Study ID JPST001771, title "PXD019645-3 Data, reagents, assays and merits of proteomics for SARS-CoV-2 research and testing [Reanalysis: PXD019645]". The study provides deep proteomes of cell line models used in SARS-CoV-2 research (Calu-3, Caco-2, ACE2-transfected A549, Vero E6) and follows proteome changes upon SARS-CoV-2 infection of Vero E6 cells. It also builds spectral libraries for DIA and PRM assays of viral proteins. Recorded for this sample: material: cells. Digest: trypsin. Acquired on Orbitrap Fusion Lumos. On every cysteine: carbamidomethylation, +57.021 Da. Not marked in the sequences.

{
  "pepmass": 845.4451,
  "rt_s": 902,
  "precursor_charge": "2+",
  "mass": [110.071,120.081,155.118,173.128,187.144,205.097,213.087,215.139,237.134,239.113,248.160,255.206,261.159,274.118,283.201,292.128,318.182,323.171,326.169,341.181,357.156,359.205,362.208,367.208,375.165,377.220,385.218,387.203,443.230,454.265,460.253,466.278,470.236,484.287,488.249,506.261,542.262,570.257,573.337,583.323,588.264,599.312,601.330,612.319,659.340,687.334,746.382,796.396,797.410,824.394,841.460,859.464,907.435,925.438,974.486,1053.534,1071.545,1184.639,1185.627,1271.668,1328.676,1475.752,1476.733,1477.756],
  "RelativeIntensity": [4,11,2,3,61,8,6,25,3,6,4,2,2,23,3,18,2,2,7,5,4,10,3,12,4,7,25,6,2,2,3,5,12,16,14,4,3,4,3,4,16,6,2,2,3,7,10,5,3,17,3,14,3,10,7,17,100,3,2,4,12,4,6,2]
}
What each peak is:
| m/z | ion |
|---|---|
| 110.071 | H immonium |
| 120.081 | F immonium |
| 187.144 | a(2) |
| 205.097 | int FG |
| 213.087 | int PD |
| 215.139 | b(2) |
| 237.134 | int VH |
| 239.113 | int HT |
| 248.160 | y(2) |
| 261.159 | int IF |
| 274.118 | int FGS-H2O |
| 292.128 | int FGS |
| 318.182 | int IFG |
| 326.169 | int IPD |
| 362.208 | b(3) |
| 367.208 | y(3)-H2O |
| 385.218 | y(3) |
| 466.278 | y(4)-H2O |
| 484.287 | y(4) |
| 488.249 | b(5)-H2O |
| 506.261 | b(5) |
| 588.264 | int PDIFD |
| 599.312 | y(5) |
| 601.330 | b(6)-H2O |
| 687.334 | int PDIFDV |
| 746.382 | y(6) |
| 841.460 | y(7)-H2O |
| 859.464 | y(7) |
| 974.486 | y(8) |
| 1053.534 | y(9)-H2O |
| 1071.545 | y(9) |
| 1184.639 | y(10) |
| 1271.668 | y(11) |
| 1328.676 | y(12) |
| 1475.752 | y(13) |
Ranking:
* TIFGSIPDIFDVHTK [confident]
Modifications: none; Calculated mass: 1688.8774 Da; Precursor mass error: -1.0 ppm; Intensity explained: 78%; Backbone bonds with an ion: 12 of 14; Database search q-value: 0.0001; Neutral mass: 1688.876 Da; Stretches of unproven order: T1-I2, T14-K15